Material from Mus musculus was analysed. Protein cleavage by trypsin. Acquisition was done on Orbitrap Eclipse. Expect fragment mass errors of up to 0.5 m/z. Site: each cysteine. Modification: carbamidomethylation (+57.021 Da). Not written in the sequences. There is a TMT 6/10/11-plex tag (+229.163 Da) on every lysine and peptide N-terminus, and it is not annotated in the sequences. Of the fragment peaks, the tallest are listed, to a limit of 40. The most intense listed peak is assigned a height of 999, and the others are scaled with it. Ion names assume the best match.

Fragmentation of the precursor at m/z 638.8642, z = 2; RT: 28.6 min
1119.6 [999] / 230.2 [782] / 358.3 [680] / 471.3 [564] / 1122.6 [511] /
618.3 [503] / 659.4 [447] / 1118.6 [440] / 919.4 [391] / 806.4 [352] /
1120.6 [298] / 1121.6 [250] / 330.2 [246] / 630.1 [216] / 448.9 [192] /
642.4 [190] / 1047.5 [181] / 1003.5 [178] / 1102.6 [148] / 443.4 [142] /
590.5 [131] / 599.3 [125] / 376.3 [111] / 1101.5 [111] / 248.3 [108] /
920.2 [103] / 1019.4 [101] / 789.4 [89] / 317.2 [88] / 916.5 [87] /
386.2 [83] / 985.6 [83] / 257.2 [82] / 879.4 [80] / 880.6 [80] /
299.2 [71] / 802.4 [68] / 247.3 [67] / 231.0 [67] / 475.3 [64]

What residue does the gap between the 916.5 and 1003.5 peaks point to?
Difference 87.0, in line with serine (S) (residue mass 87.0).

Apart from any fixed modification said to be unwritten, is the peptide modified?
Modifications to report: none.

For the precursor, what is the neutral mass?
That works out to 1275.714 Da: (m/z − 1.00728) × 2.

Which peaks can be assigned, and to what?
m/z 475.3: y5
m/z 659.4: y7 +PS
m/z 806.4: y8 +F
m/z 919.4: y9 +L
m/z 358.3: b1 +Q
m/z 471.3: b2 +L
m/z 618.3: b3 +F
m/z 802.4: b5 +PS
m/z 916.5: b7 +GG
m/z 1003.5: b8 +S
m/z 1102.6: b9 +V
m/z 257.2: y2-NH3
m/z 642.4: y7-NH3
m/z 789.4: y8-NH3
m/z 985.6: b8-H2O
m/z 330.2: a1
m/z 443.4: a2
m/z 590.5: a3
m/z 630.1: parent-H2O++

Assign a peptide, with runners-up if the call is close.
QLFPSGGSVR
Probability: 99%